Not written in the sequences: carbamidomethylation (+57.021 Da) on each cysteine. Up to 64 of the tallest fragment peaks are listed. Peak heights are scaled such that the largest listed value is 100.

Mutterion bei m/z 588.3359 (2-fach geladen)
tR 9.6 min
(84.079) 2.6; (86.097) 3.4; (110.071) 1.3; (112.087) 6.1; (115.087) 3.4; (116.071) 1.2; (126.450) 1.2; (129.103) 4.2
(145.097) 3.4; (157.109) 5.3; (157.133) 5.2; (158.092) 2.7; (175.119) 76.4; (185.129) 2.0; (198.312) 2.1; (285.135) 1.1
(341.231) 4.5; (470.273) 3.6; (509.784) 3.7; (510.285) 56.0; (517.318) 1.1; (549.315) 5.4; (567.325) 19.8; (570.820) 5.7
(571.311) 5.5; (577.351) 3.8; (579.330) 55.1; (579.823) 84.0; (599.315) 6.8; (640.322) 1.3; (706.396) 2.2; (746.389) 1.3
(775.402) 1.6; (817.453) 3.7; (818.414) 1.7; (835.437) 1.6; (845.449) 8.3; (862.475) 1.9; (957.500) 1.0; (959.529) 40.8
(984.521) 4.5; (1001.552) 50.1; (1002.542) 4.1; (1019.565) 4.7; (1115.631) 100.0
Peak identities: y1 +R (175.119) | y4 +FVR (577.351) | y5 +E (706.396) | y6 +E (835.437) | b2 +AL (185.129) | b3 +R (341.231) | b4 +E (470.273) | b5 +E (599.315) | b6 +F (746.389) | b7 +V (845.449) | b8 +R (1001.552) | y1-H2O (157.109) | y1-NH3 (158.092) | y6-NH3 (818.414) | b8-NH3 (984.521) | a2 (157.133) | a7 (817.453) | precursor-H2O(2+) (579.330) | precursor-NH3(2+) (579.823) | imm(L/I) (86.097) | imm(R-NH3) (112.087)
Proposed peptides:
- ALREEFVRR	0.99
Mods: none
Calculated monoisotopic mass: 1174.6571 Da
Precursor error: +0.1 ppm
Explained intensity: 55%
Bonds covered: 7 of 8
Protein match: Succinate--CoA ligase [ADP-forming] subunit alpha, mitochondrial (SMACR_03928, A0A8S9A0M0)
Measured neutral mass: 1174.657 Da
Residues the ladder does not order: A1-L2

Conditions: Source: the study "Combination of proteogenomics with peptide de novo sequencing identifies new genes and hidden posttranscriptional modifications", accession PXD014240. Taxonomy: Sordaria macrospora. Experimental condition: strain: R19027 (wild type); genotype: wild type; genome: PRJNA391581; material: mycelium; time: 7 days; medium: BMM liquid medium; method: trypsin digestion, pH 8. The proteins underwent trypsin digestion.